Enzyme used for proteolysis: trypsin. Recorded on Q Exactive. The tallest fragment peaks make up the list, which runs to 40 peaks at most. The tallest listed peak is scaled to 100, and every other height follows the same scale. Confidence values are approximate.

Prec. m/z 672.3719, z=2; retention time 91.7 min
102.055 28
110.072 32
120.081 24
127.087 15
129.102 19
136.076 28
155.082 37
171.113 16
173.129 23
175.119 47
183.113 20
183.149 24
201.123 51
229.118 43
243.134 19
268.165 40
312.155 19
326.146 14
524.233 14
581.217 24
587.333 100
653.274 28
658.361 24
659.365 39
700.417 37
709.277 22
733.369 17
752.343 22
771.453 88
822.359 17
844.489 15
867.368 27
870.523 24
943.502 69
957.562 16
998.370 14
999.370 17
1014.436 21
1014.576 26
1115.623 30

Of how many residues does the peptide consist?
13 residues.

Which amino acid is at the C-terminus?
R (arginine).

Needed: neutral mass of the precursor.
1342.729 Da [(m/z − 1.00728) × 2].

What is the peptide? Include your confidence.
1. VETGSVALPAIMR [0.99]

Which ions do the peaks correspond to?
587.333 [y5], 771.453 [y7], 201.123 [a2], 175.119 [y1], 229.118 [b2], 700.417 [y6], 1115.623 [y11], 102.055 [E immonium], 1014.576 [y10], 870.523 [y8], 312.155 [b3-H2O], 171.113 [internal VA], 957.562 [y9]

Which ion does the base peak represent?
m/z 587.333 is y5: the last 5 residues (PAIMR), charge 1+.

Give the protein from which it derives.
Talin 1 (A0A8C4IDA6), residues 468 to 480 (not unique: other genes encoding it, 7).

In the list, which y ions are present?
y1, y5, y6, y7, y8, y9, y10 and y11.

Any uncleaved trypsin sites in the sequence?
There are none.